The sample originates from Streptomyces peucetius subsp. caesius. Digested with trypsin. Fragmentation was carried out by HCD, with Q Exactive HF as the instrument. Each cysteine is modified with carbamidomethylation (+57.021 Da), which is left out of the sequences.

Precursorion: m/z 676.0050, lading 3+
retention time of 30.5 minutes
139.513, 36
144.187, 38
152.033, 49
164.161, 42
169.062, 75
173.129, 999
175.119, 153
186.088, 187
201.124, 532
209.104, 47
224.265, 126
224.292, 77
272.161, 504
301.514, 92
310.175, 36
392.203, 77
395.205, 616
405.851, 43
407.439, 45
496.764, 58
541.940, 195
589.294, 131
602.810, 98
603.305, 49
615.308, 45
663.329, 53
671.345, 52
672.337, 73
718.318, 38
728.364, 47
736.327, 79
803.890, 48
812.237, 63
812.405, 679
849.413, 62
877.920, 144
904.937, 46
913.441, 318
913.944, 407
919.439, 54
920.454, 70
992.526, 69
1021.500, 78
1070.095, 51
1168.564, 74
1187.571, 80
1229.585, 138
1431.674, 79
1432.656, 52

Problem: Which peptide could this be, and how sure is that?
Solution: TVAMPANHPDRVAGVDYGR
Probability correct: 99%
Alternatives: none close

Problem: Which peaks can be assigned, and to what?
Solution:
  175.12 y1
  395.21 y3
  992.53 y9
  496.76 y9(2+)
  602.81 y11(2+)
  671.35 y12(2+)
  728.36 y13(2+)
  812.41 y15(2+)
  877.92 y16(2+)
  913.44 y17(2+)
  201.12 b2
  272.16 b3
  919.44 b9
  1187.57 y11-NH3
  803.89 y15-NH3(2+)
  904.94 y17-NH3(2+)
  672.34 b13-NH3(2+)
  173.13 a2
  186.09 internal AN
  913.94 y17(2+) isotope

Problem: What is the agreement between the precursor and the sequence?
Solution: m/z (calc) = 676.0023; error = +4.0 ppm.

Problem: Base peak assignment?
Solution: For m/z 173.129, the assignment is a2: the first 2 residues (TV), charge 1+, minus CO.

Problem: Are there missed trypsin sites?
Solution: Missed cleavages: 1; C-terminal to R11.